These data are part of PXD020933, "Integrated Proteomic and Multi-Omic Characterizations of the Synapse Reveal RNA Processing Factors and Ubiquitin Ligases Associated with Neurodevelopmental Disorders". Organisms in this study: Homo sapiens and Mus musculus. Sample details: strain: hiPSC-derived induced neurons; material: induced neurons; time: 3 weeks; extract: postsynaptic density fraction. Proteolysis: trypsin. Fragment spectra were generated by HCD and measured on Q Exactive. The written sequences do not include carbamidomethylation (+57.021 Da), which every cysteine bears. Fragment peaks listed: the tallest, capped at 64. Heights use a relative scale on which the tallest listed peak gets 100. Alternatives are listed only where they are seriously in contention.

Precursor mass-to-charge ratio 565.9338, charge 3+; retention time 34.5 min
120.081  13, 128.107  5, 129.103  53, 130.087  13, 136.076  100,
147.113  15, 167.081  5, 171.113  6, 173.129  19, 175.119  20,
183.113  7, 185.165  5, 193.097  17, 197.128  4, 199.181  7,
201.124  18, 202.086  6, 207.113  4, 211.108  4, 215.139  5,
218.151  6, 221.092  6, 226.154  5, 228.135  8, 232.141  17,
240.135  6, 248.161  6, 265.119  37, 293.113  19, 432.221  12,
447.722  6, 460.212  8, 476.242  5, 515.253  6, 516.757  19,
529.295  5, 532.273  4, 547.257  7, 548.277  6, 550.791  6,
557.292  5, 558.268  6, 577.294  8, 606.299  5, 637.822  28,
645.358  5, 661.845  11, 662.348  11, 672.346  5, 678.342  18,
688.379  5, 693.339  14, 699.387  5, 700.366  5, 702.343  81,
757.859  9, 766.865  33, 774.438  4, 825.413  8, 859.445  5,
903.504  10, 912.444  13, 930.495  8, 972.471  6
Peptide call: YEEE[Methyl]VLSREDAEGR
Match confidence: 85%
Lower-ranked matches: nothing close
Mods: methylation on E4
Mass error: +2.8 ppm
Explained intensity: 54%
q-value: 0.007
Measured neutral mass: 1694.780 Da
Peak assignments:
136.076	immonium Y
173.129	LS-CO internal
175.119	y1
183.113	LS-H2O internal
201.124	LS internal
232.141	y2
265.119	a2
293.113	b2
432.221	y4
460.212	y8++
516.757	y9++
557.292	y10-H2O++
637.822	y11++
693.339	y12-H2O++
702.343	y12++
757.859	y13-H2O++
766.865	y13++